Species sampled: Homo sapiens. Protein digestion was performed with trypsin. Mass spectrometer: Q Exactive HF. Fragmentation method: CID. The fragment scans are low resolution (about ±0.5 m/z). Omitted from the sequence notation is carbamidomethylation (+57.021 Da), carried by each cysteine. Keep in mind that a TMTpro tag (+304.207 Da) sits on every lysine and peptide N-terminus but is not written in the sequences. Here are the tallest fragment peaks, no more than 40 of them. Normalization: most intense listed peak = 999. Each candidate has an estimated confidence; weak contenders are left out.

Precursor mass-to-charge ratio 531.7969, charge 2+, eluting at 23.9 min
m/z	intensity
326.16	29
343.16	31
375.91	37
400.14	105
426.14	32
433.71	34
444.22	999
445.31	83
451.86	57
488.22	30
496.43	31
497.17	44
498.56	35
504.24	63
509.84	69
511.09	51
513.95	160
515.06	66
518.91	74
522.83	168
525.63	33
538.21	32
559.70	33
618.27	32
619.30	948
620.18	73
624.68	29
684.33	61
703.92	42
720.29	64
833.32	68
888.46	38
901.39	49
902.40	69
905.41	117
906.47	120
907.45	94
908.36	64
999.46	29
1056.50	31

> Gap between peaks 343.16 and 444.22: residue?
Delta = 101.06; match: threonine (T) (residue mass 101.05).

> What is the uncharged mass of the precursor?
1061.579 Da [(m/z − 1.00728) × 2].

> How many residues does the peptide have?
Its length is 7 residues.

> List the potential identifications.
AQDTPAR [confident]

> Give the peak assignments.
343.16: y3 +PAR; 444.22: y4 +T; 504.24: b2 +AQ; 619.30: b3 +D; 720.29: b4 +T; 888.46: b6 +PA; 326.16: y3-NH3; 426.14: y4-H2O; 522.83: prec-H2O++; 445.31: y4 13C; 620.18: b3 13C

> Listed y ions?
y3 and y4.

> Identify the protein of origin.
Transformation/transcription domain-associated protein (TRRAP, Q9Y4A5), residues 1009 to 1015.

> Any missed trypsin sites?
None present.

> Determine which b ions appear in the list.
b2, b3, b4 and b6.